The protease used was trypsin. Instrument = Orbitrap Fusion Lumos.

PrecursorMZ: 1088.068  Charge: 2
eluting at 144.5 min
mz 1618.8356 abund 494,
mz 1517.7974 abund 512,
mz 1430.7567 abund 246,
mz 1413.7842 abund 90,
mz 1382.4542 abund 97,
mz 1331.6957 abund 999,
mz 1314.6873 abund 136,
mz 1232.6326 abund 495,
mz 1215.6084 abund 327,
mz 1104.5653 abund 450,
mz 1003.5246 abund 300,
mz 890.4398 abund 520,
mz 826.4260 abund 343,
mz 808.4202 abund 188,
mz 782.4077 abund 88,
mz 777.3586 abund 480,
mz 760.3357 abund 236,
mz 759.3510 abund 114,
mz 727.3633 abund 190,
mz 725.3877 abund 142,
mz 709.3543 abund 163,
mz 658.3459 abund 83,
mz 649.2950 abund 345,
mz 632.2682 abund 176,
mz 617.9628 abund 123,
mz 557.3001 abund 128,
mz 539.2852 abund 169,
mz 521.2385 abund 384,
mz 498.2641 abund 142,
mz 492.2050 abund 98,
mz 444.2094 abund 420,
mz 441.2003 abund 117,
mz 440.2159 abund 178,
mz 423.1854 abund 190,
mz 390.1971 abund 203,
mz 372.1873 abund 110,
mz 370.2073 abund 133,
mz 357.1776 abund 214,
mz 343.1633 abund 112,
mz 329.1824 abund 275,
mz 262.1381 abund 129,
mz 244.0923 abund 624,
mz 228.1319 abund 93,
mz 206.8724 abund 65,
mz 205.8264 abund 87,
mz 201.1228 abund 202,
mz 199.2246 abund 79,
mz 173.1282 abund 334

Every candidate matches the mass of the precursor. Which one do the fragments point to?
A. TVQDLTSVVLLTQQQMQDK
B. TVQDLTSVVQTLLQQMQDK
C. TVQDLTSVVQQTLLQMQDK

B - TVQDLTSVVQTLLQQMQDK. Tally of matched b and y ions: 15 for A, 18 for B and 16 for C.

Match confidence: 99%
Matched peaks:
a2	173.1282
b2	201.1228
internal VQ	228.1319
internal QD	244.0923
y2	262.1381
b3	329.1824
internal VQD	343.1633
internal QDL	357.1776
internal LQQ	370.2073
y3-18	372.1873
y3	390.1971
b4	444.2094
y4	521.2385
b5-18	539.2852
b5	557.3001
y5-17	632.2682
y5	649.2950
b6	658.3459
b7-18	727.3633
y6-18	759.3510
y6-17	760.3357
y6	777.3586
b8-18	826.4260
y7	890.4398
y8	1003.5246
y9	1104.5653
y10-17	1215.6084
y10	1232.6326
y11-17	1314.6873
y11	1331.6957
y12	1430.7567
y13	1517.7974
y14	1618.8356